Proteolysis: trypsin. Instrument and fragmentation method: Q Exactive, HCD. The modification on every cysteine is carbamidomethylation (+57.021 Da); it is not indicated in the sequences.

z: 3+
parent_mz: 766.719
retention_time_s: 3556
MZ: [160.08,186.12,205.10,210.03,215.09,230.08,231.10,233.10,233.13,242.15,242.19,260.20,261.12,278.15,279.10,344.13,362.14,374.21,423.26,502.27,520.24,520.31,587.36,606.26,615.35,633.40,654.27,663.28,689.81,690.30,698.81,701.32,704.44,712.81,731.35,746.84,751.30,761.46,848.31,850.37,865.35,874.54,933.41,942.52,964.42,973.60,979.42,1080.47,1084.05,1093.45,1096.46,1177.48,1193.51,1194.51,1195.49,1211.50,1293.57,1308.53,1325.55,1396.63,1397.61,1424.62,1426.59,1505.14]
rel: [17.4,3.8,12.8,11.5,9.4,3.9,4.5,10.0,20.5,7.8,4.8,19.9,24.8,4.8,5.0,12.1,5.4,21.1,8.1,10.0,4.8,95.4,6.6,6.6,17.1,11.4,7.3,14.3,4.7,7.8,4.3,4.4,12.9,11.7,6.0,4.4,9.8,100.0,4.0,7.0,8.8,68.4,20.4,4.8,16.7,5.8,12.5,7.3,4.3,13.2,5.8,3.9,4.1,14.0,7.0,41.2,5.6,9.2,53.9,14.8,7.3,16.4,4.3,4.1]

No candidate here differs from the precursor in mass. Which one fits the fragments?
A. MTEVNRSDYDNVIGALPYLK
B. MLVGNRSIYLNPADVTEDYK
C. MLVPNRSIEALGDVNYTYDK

A, peptide MTEVNRSDYDNVIGALPYLK. How many b and y ions match? 20 for A, 1 for B and 1 for C.

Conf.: very high, 99%
Peak assignments: 205.10 is a2; 215.09 is b2-H2O; 230.08 is int DN; 231.10 is int TE; 233.10 is b2; 233.13 is int PY-CO; 242.15 is int IGA; 242.19 is y2-H2O; 260.20 is y2; 261.12 is int PY; 279.10 is int DY; 344.13 is b3-H2O; 362.14 is b3; 374.21 is int LPY; 423.26 is y3; 520.31 is y4; 606.26 is b10++; 633.40 is y5; 654.27 is b11-H2O++; 663.28 is b11++; 704.44 is y6; 712.81 is b12++; 731.35 is b6; 761.46 is y7; 874.54 is y8; 933.41 is b8; 973.60 is y9; 1084.05 is y19++; 1096.46 is b9; 1193.51 is b10-H2O; 1211.50 is b10; 1308.53 is b11-NH3; 1325.55 is b11; 1424.62 is b12